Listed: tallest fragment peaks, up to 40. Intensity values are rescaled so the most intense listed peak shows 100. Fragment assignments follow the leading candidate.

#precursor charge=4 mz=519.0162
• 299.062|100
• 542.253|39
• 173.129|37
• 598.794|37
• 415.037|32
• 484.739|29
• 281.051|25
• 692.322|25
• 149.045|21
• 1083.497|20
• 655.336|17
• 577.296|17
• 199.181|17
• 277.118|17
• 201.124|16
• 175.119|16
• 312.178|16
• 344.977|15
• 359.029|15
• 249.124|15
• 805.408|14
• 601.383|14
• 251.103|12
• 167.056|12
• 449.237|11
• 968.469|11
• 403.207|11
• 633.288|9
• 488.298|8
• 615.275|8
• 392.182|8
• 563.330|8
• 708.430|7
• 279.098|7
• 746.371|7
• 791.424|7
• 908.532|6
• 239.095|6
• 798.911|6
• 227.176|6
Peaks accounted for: 175.12 is y1 +R, 312.18 is y2 +H, 449.24 is y3 +H, 577.30 is y4 +Q, 692.32 is y5 +D, 805.41 is y6 +L, 403.21 is y6(2+), 968.47 is y7 +Y, 484.74 is y7(2+), 1083.50 is y8 +D, 542.25 is y8(2+), 598.79 is y9(2+) +I, 655.34 is y10(2+) +I, 798.91 is y13(2+) +SSI, 201.12 is b2 +TV, 633.29 is b6-H2O, 746.37 is b7-H2O, 173.13 is a2, 199.18 is internal II-CO, 227.18 is internal II, 249.12 is internal FE-CO, 251.10 is internal DY-CO, 277.12 is internal FE, 279.10 is internal DY, 392.18 is internal IDY
Suggested sequence: TVFESSIIIDYLDQHHR
Confidence: high
Modified residues: none | Calculated monoisotopic mass: 2072.0327 Da | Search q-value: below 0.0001 | Protein: Glutathione S-transferase (H16_B2514, Q0JY78) | Protein's organism: Cupriavidus necator | Precursor neutral mass: 2072.036 Da | Order not fixed by the main ion series: T1-V2, F3-E4, S5-I7

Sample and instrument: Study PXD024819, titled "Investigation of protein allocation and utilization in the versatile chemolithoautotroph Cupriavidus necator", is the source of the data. In terms of species, the sample is from Cupriavidus necator H16. Sample details: strain: H16 (DSM 428); genome: GCA_000009285.2; material: whole cells; setting: chemostat steady state; medium: minimal medium, ammonium limitation (fructose carbon source); dilution rate: 0.25 per hour. The protease used was trypsin. The instrument in this experiment was Q Exactive HF; ions were fragmented by HCD.